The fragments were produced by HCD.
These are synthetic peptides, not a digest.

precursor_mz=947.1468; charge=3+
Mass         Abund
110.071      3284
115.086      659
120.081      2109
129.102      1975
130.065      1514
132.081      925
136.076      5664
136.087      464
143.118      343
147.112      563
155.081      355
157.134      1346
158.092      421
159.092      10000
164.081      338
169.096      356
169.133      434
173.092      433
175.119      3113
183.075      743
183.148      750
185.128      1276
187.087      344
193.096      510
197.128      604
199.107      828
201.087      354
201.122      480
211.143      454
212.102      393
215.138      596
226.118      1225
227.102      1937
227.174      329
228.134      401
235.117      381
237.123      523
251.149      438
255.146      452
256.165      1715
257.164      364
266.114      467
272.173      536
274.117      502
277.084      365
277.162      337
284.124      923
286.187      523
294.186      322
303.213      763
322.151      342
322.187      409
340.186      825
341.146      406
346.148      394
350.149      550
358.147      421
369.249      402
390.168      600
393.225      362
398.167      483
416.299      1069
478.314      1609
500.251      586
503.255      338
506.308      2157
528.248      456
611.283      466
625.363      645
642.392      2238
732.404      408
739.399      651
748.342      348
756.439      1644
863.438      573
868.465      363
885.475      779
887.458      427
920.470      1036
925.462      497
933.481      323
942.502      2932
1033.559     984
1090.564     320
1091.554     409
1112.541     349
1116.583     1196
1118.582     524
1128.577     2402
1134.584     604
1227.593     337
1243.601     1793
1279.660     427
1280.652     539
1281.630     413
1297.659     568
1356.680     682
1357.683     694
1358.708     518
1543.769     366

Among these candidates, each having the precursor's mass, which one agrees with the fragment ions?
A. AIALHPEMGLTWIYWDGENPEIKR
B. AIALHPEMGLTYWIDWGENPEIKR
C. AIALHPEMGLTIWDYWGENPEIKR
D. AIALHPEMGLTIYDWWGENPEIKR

Result: B, AIALHPEMGLTYWIDWGENPEIKR. In terms of matched b and y ions, the counts are 17 for A, 20 for B, 17 for C and 17 for D.

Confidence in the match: almost certain, 99%
Assigned peaks:
175.119: y1+ +R
303.213: y2+ +K
416.299: y3+ +I
642.392: y5+ +PE
756.439: y6+ +N
885.475: y7+ +E
942.502: y8+ +G
1128.577: y9+ +W
1243.601: y10+ +D
1356.680: y11+ +I
185.128: b2+ +AI
256.165: b3+ +A
369.249: b4+ +L
506.308: b5+ +H
732.404: b7+ +PE
863.438: b8+ +M
920.470: b9+ +G
1033.559: b10+ +L
1134.584: b11+ +T
1297.659: b12+ +Y
158.092: y1-NH3+
286.187: y2-NH3+
625.363: y5-NH3+
739.399: y6-NH3+
925.462: y8-NH3+
1227.593: y20-NH3++
1116.583: b11-H2O+
1279.660: b12-H2O+
157.134: a2+
478.314: a5+
197.128: int. LT-H2O
199.107: int. PE-CO
212.102: int. NP
215.138: int. LT
227.102: int. PE
235.117: int. HP
251.149: int. LH
322.187: int. ALH
340.186: int. PEI
341.146: int. ENP
350.149: int. YW
398.167: int. GENP
528.248: int. PEMGL
110.071: immonium H
136.076: immonium Y
159.092: immonium W
1280.652: b12-H2O+ isotope
1357.683: y11+ isotope